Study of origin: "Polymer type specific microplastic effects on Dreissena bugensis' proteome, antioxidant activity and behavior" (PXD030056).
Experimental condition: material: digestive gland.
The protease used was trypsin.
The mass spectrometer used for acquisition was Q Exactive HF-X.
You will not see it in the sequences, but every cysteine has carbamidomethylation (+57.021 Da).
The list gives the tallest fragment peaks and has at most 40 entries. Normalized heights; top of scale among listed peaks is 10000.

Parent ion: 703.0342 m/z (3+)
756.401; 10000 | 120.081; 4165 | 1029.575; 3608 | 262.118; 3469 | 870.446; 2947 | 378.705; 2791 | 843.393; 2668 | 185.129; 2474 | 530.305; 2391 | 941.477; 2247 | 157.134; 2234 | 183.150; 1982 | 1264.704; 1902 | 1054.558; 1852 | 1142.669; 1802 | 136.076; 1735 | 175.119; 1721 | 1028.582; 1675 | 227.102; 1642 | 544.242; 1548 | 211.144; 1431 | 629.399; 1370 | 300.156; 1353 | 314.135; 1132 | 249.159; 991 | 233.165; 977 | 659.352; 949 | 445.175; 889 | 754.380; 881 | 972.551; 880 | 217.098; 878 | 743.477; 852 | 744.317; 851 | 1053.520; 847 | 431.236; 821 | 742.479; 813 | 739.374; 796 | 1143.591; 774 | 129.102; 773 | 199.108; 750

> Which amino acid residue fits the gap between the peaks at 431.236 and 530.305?
A difference of 99.069 is observed; it matches valine (V), residue mass 99.068.

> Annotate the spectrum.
{"157.134": "a2", "175.119": "y1", "183.150": "int(PI-CO)", "185.129": "b2", "199.108": "int(PE-CO)", "211.144": "int(PI)", "227.102": "int(PE)", "300.156": "b3", "314.135": "int(PES)", "378.705": "y6^2+", "431.236": "y3", "445.175": "int(PESM)", "530.305": "y4", "544.242": "int(PESMV)", "659.352": "y5", "739.374": "y6-NH3", "744.317": "b7", "756.401": "y6", "843.393": "b8", "870.446": "y7", "941.477": "y8", "1053.520": "b10", "1054.558": "y9", "1264.704": "y11"}

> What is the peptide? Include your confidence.
ALDPESMVPILANPEVQQR
Probability: 99%
Alternative assignments: none in contention